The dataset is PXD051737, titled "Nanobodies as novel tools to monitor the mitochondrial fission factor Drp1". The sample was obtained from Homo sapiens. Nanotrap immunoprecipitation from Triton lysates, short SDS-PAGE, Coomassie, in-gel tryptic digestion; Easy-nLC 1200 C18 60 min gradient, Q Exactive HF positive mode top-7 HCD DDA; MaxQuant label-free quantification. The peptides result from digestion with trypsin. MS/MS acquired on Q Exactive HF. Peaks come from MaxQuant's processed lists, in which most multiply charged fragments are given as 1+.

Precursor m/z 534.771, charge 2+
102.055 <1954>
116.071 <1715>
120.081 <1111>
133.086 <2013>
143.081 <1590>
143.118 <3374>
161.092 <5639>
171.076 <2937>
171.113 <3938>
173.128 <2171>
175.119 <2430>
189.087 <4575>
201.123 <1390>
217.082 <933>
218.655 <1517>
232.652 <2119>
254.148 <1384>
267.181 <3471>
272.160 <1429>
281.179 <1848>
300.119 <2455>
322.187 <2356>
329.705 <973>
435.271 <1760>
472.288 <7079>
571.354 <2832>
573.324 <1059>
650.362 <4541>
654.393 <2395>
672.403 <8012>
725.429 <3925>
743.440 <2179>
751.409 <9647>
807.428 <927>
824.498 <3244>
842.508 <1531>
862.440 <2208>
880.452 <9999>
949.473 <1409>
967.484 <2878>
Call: TSETNTLFR, confident, 99%
Chemical formula: C45H73N13O17
Calculated monoisotopic mass: 1067.5247 Da
Intensity explained: 48%
Bonds covered: 7 of 8
Precursor neutral mass: 1067.527 Da
Stretches of unproven order: N5-T6
Annotation: [(102.055, "imm(E)"), (120.081, "imm(F)"), (161.092, "a2"), (171.076, "b2-H2O"), (175.119, "y1"), (189.087, "b2"), (217.082, "internal SE"), (300.119, "b3-H2O"), (322.187, "y2"), (435.271, "y3"), (650.362, "y5"), (751.409, "y6"), (862.440, "y7-H2O"), (880.452, "y7"), (949.473, "y8-H2O"), (967.484, "y8")]